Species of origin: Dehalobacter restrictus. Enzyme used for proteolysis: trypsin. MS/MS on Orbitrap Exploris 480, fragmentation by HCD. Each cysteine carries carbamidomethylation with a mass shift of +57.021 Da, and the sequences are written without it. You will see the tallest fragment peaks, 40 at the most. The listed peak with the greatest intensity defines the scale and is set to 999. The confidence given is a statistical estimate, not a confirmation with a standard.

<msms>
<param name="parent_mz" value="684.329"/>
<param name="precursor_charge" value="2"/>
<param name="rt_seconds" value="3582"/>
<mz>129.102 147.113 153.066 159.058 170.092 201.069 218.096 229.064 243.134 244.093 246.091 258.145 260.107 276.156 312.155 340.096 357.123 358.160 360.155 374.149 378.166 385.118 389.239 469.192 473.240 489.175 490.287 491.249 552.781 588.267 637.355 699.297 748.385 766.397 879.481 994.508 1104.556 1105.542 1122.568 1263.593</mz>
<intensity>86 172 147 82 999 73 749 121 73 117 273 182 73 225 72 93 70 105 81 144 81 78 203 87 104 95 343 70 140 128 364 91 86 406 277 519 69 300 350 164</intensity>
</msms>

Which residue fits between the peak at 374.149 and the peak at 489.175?
The spacing of 115.026 matches aspartate (D), whose residue mass is 115.027.

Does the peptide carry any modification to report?
The answer is no.

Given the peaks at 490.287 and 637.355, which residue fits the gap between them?
The peaks are 147.068 apart, matching phenylalanine (F) with residue mass 147.068.

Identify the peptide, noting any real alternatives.
NMQDIEFTIEK (0.99)

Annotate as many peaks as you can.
[(129.102, "y1-H2O"), (147.113, "y1"), (218.096, "a2"), (229.064, "b2-NH3"), (243.134, "internal IE"), (244.093, "internal QD"), (246.091, "b2"), (258.145, "y2-H2O"), (260.107, "internal MQ"), (276.156, "y2"), (357.123, "b3-NH3"), (358.160, "internal DIE"), (360.155, "internal EFT-H2O"), (374.149, "b3"), (378.166, "internal EFT"), (389.239, "y3"), (489.175, "b4"), (490.287, "y4"), (491.249, "internal IEFT"), (552.781, "y9-H2O++"), (637.355, "y5"), (748.385, "y6-H2O"), (766.397, "y6"), (879.481, "y7"), (994.508, "y8"), (1104.556, "y9-H2O"), (1105.542, "y9-NH3"), (1122.568, "y9")]

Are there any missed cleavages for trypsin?
None present.

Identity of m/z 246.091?
The signal at m/z 246.091 corresponds to b2, namely the first 2 residues (NM), charge 1+.